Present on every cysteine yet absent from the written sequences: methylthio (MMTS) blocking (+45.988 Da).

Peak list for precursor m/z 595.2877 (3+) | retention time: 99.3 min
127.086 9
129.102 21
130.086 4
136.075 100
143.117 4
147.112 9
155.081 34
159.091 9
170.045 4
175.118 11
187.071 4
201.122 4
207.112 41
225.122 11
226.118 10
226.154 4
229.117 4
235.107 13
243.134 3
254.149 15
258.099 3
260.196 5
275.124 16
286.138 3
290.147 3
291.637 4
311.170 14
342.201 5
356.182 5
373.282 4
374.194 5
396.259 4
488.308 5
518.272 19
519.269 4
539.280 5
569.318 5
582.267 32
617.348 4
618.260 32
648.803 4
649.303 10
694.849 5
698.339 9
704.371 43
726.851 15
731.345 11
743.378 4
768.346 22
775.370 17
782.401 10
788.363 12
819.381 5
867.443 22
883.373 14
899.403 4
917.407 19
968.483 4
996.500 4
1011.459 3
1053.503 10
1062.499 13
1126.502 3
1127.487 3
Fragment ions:
* 136.075 = imm(Y)
* 704.371 = y6
* 618.260 = b5
* 867.443 = y7
* 129.102 = y1-H2O
* 917.407 = b8
* 275.124 = b2
* 788.363 = b7
* 731.345 = b6
* 1053.503 = y9
* 147.112 = y1
* 260.196 = y2
* 819.381 = b14^2
* 342.201 = internal DLL
* 356.182 = b3-H2O
* 488.308 = y4
* 374.194 = b3
* 229.117 = internal VE
* 617.348 = y5
* 130.086 = y1-NH3
* 187.071 = internal GE
* 201.122 = internal VE-CO
* 373.282 = y3
* 899.403 = b8-H2O
* 286.138 = internal DLG
Top hit: HHVEDLGEYSEDLLK, 0.99
Precursor mass error: -0.7 ppm; Explained intensity: 47%; Bonds covered: 12 of 14; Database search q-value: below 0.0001; From protein: Methylenetetrahydrofolate dehydrogenase [NAD(+)] (MTD1, Q02046); Organism: Saccharomyces cerevisiae; Stretches of unproven order: E4-D5

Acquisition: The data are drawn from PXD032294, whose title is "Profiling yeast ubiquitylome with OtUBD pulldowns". The sample was taken from Saccharomyces cerevisiae. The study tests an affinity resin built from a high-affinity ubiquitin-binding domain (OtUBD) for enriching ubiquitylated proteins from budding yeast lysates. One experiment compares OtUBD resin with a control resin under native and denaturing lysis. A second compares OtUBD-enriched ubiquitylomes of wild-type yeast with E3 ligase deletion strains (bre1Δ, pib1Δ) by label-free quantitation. The sample: material: whole cell lysate, affinity pulldown eluate; medium: YPD; time: mid-exponential phase. The proteins underwent trypsin digestion. The instrument in this experiment was Q Exactive.